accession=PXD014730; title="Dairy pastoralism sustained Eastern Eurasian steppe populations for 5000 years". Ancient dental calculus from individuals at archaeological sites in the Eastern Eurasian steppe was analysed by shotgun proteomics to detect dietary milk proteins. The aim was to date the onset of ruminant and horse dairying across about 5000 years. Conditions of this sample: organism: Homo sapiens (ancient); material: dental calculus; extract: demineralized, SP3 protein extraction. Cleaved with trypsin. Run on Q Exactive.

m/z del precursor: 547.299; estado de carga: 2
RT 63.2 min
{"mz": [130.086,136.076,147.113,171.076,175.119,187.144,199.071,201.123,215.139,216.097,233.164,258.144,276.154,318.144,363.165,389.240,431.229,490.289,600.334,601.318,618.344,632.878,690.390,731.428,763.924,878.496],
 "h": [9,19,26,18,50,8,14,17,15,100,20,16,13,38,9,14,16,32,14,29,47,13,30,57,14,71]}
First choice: TNFLQTLQ(+0.98)K
Match confidence: 99%
Elemental formula: C49H80N12O16
Calculated mass: 1092.5815 Da
Bond coverage: 7 of 8
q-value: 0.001
Observed mass: 1092.583 Da
Ions assigned: 130.086 is y1-NH3, 147.113 is y1, 187.144 is int. TL-CO, 199.071 is b2-NH3, 215.139 is int. TL, 216.097 is b2, 258.144 is y2-H2O, 276.154 is y2, 363.165 is b3, 389.240 is y3, 490.289 is y4, 600.334 is y5-H2O, 601.318 is y5-NH3, 618.344 is y5, 731.428 is y6, 878.496 is y7